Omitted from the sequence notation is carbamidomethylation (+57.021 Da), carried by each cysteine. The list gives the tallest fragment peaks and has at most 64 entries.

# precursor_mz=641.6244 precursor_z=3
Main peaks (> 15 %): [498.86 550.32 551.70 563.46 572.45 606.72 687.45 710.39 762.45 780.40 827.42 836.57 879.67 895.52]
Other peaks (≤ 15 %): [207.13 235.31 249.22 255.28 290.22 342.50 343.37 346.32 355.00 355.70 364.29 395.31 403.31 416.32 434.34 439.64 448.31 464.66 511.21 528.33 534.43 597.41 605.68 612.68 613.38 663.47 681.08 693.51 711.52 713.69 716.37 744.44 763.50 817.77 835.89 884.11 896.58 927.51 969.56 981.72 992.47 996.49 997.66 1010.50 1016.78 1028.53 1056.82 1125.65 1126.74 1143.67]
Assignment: FSESTT[Formyl]VFTGQCFIDR
ID confidence: 0.40
Other contenders: FSEST[Formyl]TVFTGQCFIDR (prob. 0.20); FSES[Formyl]TTVFTGQCFIDR (prob. 0.15); [Formyl]-FSESTTVFTGQCFIDR (prob. 0.10); anything else (prob. 0.15)
Positional isomers that this scan does not fully resolve.
Source protein: Avidin (AVD, P02701)
Protein positions: 96-111
Species: Gallus gallus
Observed mass: 1921.851 Da
Annotation, taking the likeliest candidate: 207.13 is a2, 235.31 is b2, 290.22 is y2, 355.70 is y5^2+, 364.29 is b3, 403.31 is y3, 448.31 is y7^2+, 498.86 is y8^2+, 534.43 is b10-18^2+, 550.32 is y4, 563.46 is y9-18^2+, 572.45 is y9^2+, 687.45 is b12^2+, 710.39 is y5, 711.52 is y5 iso1, 762.45 is b7-18, 763.50 is b7-18 iso1, 780.40 is b7 or y13^2+, 817.77 is b14^2+, 835.89 is y14-18^2+, 879.67 is y15-18^2+, 895.52 is y7, 896.58 is y7 iso1, 927.51 is b8, 996.49 is y8, 997.66 is y8 iso1, 1010.50 is b9-18, 1028.53 is b9, 1143.67 is y9

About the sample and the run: The sample material stems from Homo sapiens. BioID proximity biotinylation was used to map the in-cell neighbours of the invadopodia protein Tks5 in MDA-MB-231 breast cancer cells seeded on gelatin. Biotinylated proteins captured from cells expressing full-length Tks5-BirA*, PX-domain-deleted Tks5-BirA* (short form, not localized to invadopodia) or BirA* alone were compared by label-free quantification, with biological duplicates each injected three times. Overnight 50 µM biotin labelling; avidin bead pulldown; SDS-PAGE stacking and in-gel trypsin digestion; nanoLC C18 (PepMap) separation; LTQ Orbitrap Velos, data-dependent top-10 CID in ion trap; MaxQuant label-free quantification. Sample details: strain: MDA-MB-231; material: cells; extract: avidin pulldown of biotinylated proteins. The enzyme used for digestion was trypsin. Instrument: LTQ Orbitrap Velos. Fragments were measured at unit resolution, so match them within 0.5 m/z.